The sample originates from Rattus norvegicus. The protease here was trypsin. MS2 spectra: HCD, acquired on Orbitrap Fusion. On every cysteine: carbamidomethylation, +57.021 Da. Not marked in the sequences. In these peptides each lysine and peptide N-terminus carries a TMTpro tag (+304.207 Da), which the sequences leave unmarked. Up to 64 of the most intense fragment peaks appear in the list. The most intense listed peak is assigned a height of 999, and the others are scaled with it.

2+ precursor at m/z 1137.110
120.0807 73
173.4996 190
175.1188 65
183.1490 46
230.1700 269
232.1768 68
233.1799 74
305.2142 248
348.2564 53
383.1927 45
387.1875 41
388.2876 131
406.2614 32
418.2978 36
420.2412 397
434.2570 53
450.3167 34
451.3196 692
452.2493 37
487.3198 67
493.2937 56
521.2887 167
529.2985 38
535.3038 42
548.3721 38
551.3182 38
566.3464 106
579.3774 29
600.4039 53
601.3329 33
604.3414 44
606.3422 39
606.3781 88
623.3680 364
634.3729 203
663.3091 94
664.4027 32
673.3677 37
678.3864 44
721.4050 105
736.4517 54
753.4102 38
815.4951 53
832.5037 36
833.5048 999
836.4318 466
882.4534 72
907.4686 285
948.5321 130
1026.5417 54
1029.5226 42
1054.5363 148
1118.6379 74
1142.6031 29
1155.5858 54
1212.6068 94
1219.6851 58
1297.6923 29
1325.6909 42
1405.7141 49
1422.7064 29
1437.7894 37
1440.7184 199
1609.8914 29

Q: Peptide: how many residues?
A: Its length is 16 residues.

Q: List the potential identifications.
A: DTLSDAFTGLDPLGDK, 99%

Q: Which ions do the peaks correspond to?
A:
120.0807  imm F
305.2142  cleaved tag
383.1927  internal GLDP
387.1875  internal LSDA
420.2412  b1
451.3196  y1
493.2937  a2
521.2887  b2
566.3464  y2
606.3422  y3-17
606.3781  a3
623.3680  y3
634.3729  b3
721.4050  b4
736.4517  y4
815.4951  y5-18
833.5048  y5
836.4318  b5
907.4686  b6
948.5321  y6
1026.5417  a7
1054.5363  b7
1118.6379  y8
1155.5858  b8
1212.6068  b9
1219.6851  y9
1297.6923  a10
1325.6909  b10
1422.7064  b11-18
1437.7894  y11
1440.7184  b11

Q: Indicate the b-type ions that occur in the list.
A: b1, b2, b3, b4, b5, b6, b7, b8, b9, b10 and b11.

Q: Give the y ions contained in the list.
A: y1, y2, y3, y4, y5, y6, y8, y9 and y11.

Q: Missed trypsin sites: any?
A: Zero missed sites.

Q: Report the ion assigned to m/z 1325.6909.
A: At m/z 1325.6909: b10, corresponding to the first 10 residues (DTLSDAFTGL), charge 1+.